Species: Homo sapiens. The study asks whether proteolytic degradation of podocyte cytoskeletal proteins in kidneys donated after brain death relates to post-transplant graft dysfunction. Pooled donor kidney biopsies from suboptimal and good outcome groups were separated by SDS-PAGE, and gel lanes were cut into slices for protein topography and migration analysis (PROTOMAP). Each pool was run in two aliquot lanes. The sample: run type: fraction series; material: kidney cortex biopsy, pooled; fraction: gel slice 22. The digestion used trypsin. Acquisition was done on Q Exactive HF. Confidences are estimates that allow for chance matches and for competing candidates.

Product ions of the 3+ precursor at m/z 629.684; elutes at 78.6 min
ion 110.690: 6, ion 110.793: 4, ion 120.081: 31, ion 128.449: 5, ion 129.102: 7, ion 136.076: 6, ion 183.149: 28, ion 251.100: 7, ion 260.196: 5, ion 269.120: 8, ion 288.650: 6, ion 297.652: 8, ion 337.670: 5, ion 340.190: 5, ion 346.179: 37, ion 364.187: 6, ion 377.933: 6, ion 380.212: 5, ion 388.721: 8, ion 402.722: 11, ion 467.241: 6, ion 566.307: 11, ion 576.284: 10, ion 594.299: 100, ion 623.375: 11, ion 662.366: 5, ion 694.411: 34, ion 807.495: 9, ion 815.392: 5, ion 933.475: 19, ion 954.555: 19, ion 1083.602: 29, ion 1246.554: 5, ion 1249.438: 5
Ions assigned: 260.196 -> y2; 623.375 -> y5; 694.411 -> y6; 807.495 -> y7; 954.555 -> y8; 1083.602 -> y9; 594.299 -> b5; 297.652 -> b5(2+); 346.179 -> b6(2+); 402.722 -> b7(2+); 933.475 -> b8; 467.241 -> b8(2+); 129.102 -> y1-H2O; 269.120 -> b2-NH3; 576.284 -> b5-H2O; 288.650 -> b5-H2O(2+); 566.307 -> a5; 251.100 -> SY internal; 364.187 -> SYL internal; 120.081 -> imm(F); 136.076 -> imm(Y)
Rank 1: ERPPNPIEFLASYLLK (near certain, 99%)
Molecular formula: C89H139N21O24
Calculated monoisotopic mass: 1886.0302 Da
Explained intensity: 80%
Backbone bonds with an ion: 8 of 15
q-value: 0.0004
Precursor neutral mass: 1886.030 Da
Residues whose order the peaks leave open: E1-N5, S12-L14, L15-K16